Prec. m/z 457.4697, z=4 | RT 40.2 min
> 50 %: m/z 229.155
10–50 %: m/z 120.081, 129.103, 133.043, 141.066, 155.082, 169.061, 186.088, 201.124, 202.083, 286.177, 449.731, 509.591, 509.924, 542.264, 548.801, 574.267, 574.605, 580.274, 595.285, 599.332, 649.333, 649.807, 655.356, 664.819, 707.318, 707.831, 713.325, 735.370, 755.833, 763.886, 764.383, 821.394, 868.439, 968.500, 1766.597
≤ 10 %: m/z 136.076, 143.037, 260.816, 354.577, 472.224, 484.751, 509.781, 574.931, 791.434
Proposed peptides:
- ANDGC[+57.0215]NVKYRPEHGPL | 0.99
PTMs: carbamidomethylation on C5
Mass error: -1.8 ppm
Protein: Large ribosomal subunit protein uL16 (LOC113504531, A0A7E5WQP8)
Species: Trichoplusia ni
Observed mass: 1825.850 Da
Cleavage: one end was not made by the enzyme
Ions assigned: y2 +PL at 229.155, y3 +G at 286.177, y6 +PEH at 649.333, y8 +YR at 968.500, y8^2 at 484.751, y9^2 +K at 548.801, y11^2 +NV at 655.356, y12^2 +C[+57.0215] at 735.370, y13^2 +G at 763.886, y13^3 at 509.591, y14^2 +D at 821.394, b2 +AN at 186.088, b2-NH3 at 169.061, Imm-C(cam) at 133.043, Imm-Y at 136.076, y13^2 isotope at 764.383

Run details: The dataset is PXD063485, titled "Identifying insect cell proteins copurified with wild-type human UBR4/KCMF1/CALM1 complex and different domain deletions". Origin (species): Trichoplusia ni. Sample details: strain: High Five cells; material: purified recombinant human UBR4/KCMF1/CALM1 complex with copurified insect proteins; extract: HisTrap affinity and size-exclusion purification. Proteolysis was carried out with Asp-N. Fragmentation: HCD; instrument: Orbitrap Exploris 480.